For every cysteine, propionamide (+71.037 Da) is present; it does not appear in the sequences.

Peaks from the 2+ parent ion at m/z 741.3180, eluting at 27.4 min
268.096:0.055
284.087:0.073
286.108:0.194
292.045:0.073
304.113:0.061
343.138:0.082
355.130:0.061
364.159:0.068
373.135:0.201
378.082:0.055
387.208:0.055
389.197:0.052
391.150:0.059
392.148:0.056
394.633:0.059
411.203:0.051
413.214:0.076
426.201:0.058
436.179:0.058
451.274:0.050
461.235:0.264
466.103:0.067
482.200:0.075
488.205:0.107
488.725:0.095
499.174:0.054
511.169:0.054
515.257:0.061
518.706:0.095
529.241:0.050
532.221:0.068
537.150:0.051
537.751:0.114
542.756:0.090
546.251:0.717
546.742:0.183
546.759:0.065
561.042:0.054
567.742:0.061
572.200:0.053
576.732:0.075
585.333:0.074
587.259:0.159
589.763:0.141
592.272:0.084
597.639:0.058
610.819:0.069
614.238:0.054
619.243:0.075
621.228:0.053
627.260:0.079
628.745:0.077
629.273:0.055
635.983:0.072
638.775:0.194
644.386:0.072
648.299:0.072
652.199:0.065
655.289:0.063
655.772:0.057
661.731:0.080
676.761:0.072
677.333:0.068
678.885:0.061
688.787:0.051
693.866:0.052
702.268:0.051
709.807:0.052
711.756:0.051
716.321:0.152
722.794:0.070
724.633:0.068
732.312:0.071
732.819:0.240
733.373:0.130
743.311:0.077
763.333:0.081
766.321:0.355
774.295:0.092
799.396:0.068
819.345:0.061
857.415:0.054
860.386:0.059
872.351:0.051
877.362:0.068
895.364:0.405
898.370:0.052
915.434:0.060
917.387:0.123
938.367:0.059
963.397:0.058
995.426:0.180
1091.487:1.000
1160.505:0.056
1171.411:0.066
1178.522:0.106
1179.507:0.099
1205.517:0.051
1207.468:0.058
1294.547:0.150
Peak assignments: {"y(4)": 461.235, "y(5) +M": 592.272, "y(6) +C": 766.321, "y(7) +E": 895.364, "y(9) +PV": 1091.487, "y(9)^2": 546.251, "y(10) +S": 1178.522, "y(10)^2": 589.763, "b(3) +STD": 304.113, "b(4) +S": 391.150, "b(5) +P": 488.205, "b(6) +V": 587.259, "b(7) +E": 716.321, "y(7)-H2O": 877.362, "y(10)-H2O": 1160.505, "y(11)-NH3^2": 638.775, "y(12)-H2O^2": 688.787, "b(3)-H2O": 286.108, "b(4)-H2O": 373.135, "b(8)-H2O": 872.351, "parent-H2O^2": 732.312}
Proposed sequence: STDSPVECMGQEK (0.99)
From protein: Tissue factor (F3, P13726); Protein's organism: Homo sapiens; Order taken from the database: S1-D3, G10-K13

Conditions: The origin of the sample is Homo sapiens. The sample: material: cerebral cortex; clinical group: Alzheimer disease; extract: sarkosyl-insoluble fraction. Digestion protease: trypsin. The mass spectrometer used for acquisition was timsTOF Pro.